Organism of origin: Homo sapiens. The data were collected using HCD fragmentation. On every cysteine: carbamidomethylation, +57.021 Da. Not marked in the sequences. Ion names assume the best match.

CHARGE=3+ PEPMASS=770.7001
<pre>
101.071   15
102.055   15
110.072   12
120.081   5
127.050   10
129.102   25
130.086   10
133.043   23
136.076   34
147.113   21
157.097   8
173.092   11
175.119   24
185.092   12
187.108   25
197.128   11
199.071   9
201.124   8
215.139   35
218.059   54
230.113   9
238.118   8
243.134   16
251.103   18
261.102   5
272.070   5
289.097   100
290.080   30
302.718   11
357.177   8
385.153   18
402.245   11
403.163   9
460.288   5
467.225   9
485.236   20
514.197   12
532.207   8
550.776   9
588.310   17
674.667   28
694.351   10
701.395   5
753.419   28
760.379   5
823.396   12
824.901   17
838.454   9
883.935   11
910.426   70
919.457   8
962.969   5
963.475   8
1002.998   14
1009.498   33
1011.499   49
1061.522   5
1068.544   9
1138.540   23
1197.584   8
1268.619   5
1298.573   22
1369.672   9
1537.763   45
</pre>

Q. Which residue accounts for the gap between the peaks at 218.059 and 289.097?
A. The interval measures 71.038 and matches alanine (A), residue mass 71.037.

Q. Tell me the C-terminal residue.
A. Arginine (R)

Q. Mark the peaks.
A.
* 175.119 = y1+ +R
* 402.245 = y3+ +QV
* 588.310 = y5+ +AD
* 701.395 = y6+ +I
* 838.454 = y7+ +H
* 1068.544 = y9+ +TQ(deam)
* 1197.584 = y10+ +E
* 1268.619 = y11+ +A
* 1369.672 = y12+ +T
* 1537.763 = y14+ +PA
* 883.935 = y16++ +TQ
* 919.457 = y17++ +A
* 962.969 = y18++ +S
* 1011.499 = y19++ +P
* 674.667 = y19+++
* 218.059 = b2+ +CG
* 289.097 = b3+ +A
* 760.379 = y14-H2O++
* 824.901 = y15-NH3++
* 133.043 = a1+
* 261.102 = a3+
* 357.177 = int PSAT
* 485.236 = int PSATQ
* 101.071 = immonium Q
* 102.055 = immonium E
* 110.072 = immonium H
* 963.475 = y18++ isotope

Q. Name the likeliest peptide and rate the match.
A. {"CGAPSATQPATAETQ(deam)HIADQVR": "99%"}